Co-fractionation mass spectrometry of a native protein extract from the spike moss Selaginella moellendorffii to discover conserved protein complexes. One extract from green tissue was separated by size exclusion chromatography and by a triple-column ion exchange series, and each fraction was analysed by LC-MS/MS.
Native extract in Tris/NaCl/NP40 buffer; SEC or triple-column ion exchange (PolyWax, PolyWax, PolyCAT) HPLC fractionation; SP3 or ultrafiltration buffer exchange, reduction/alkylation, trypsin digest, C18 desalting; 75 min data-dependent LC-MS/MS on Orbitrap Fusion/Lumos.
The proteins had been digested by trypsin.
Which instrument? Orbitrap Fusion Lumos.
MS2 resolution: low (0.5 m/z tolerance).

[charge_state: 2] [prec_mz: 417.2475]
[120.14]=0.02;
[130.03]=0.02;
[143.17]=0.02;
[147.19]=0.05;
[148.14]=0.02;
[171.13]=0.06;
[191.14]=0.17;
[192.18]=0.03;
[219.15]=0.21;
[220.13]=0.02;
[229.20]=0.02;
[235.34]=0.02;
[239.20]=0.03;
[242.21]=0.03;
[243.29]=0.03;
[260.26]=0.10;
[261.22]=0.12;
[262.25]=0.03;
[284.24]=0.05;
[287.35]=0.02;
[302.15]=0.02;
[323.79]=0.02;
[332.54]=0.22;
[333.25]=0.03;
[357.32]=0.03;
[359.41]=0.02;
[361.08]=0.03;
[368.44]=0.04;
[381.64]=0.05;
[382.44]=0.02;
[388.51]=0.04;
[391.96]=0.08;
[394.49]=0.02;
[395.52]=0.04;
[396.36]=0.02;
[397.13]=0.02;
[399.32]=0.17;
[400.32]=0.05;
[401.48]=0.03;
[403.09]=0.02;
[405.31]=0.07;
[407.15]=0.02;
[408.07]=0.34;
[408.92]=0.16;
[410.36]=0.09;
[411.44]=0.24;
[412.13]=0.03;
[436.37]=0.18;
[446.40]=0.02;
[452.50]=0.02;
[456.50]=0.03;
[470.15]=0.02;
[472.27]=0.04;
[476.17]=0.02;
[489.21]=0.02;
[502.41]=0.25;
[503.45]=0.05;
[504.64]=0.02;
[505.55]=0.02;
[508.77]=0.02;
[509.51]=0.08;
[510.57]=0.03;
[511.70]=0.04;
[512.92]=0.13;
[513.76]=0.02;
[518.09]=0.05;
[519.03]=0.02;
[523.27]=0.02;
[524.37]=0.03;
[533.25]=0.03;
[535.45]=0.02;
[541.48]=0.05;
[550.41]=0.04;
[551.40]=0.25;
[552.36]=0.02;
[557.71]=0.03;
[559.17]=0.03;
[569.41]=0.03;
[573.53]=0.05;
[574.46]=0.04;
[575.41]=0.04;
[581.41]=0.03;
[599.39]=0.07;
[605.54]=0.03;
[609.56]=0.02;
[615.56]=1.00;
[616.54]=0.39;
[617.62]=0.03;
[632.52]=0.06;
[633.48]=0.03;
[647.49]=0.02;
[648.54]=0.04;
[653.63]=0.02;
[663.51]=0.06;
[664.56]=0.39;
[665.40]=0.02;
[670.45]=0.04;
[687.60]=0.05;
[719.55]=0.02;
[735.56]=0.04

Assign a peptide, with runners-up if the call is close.
AFLNQLK
Estimated probability: 98%

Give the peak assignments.
120.14 (immonium F), 147.19 (y1), 191.14 (a2), 219.15 (b2), 260.26 (y2), 332.54 (b3), 408.07 (parent-18^2+), 502.41 (y4), 503.45 (y4 M+1), 615.56 (y5), 616.54 (y5 M+1), 670.45 (b6-17), 687.60 (b6)

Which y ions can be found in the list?
y1, y2, y4 and y5.

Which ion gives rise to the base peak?
m/z 615.56 corresponds to y5, i.e. the last 5 residues (LNQLK), charge 1+.